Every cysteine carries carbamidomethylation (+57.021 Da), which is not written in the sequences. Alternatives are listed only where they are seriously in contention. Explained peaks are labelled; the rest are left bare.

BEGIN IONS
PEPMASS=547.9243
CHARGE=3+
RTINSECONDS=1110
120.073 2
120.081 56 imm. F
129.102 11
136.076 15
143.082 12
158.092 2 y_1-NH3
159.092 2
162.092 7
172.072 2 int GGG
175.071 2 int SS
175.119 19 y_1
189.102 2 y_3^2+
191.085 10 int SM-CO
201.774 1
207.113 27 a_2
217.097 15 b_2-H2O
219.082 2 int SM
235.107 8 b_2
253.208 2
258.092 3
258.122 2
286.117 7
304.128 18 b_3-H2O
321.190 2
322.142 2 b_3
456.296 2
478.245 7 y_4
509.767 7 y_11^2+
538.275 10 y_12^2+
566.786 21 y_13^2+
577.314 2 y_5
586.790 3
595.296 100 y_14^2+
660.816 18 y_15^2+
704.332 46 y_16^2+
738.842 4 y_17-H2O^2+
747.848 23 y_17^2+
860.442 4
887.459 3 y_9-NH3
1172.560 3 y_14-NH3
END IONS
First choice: FSSMGGGGGGGGRVTAMR (99%)
Elemental formula: C65H108N24O22S2
Theoretical neutral mass: 1640.7511 Da
Precursor error: -0.0 ppm
Cleavages seen: 11 of 17
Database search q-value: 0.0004

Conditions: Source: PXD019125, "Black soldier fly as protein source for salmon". Sample from Salmo salar. Proteins were subjected to digestion with trypsin. Mass spectrometer: Q Exactive. Fragmentation method: HCD.